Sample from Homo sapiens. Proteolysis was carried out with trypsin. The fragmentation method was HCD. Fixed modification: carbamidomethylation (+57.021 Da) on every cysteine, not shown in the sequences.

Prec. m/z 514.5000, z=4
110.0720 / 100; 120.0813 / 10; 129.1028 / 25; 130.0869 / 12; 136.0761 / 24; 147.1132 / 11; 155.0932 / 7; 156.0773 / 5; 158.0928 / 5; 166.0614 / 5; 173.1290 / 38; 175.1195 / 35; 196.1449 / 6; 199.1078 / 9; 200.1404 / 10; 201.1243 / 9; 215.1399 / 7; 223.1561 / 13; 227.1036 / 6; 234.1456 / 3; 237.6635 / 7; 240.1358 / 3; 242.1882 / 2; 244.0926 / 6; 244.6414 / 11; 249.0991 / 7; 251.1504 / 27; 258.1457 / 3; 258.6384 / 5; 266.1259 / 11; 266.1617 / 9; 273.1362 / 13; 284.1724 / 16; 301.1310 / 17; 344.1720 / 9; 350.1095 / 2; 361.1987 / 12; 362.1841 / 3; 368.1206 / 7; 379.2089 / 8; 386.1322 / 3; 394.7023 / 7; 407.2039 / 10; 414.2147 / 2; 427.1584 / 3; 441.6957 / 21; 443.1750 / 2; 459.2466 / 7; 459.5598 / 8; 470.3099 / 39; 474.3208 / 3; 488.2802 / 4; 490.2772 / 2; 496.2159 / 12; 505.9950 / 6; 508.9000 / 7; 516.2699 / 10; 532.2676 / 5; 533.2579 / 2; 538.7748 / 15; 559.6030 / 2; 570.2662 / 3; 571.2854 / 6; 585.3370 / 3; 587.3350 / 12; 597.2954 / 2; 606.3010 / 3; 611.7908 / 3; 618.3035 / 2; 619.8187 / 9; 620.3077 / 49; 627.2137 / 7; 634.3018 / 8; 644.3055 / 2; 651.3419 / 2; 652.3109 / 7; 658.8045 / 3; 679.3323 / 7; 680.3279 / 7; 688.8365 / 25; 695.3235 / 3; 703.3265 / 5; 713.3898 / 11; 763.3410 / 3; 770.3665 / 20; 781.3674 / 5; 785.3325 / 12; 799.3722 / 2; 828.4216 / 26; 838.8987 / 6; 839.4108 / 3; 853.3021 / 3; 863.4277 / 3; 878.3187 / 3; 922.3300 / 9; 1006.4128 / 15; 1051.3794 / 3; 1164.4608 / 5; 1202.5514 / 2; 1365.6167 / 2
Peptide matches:
#1 HQIHYHYGRFQEFHR - 99%
PTMs: none
Formula: C95H127N31O22
Error: -3.1 ppm
Bond coverage: 8 of 14
Observed mass: 2053.971 Da
Stretches of unproven order: H1-Q2, G8-E12, F13-H14
Peak assignments: 110.0720 H immonium, 120.0813 F immonium, 136.0761 Y immonium, 158.0928 y1-NH3, 175.1195 y1, 249.0991 b2-NH3, 258.6384 b4²⁺, 266.1259 b2, 361.1987 b3-H2O, 362.1841 b3-NH3, 379.2089 b3, 414.2147 int IHY, 459.2466 y3, 459.5598 y10³⁺, 516.2699 b4, 538.7748 y8²⁺, 559.6030 y12³⁺, 597.2954 y13³⁺, 611.7908 y9-NH3²⁺, 620.3077 y9²⁺, 651.3419 a5, 679.3323 b5, 680.3279 y10-NH3²⁺, 688.8365 y10²⁺, 770.3665 y11²⁺, 799.3722 b6-NH3, 838.8987 y12²⁺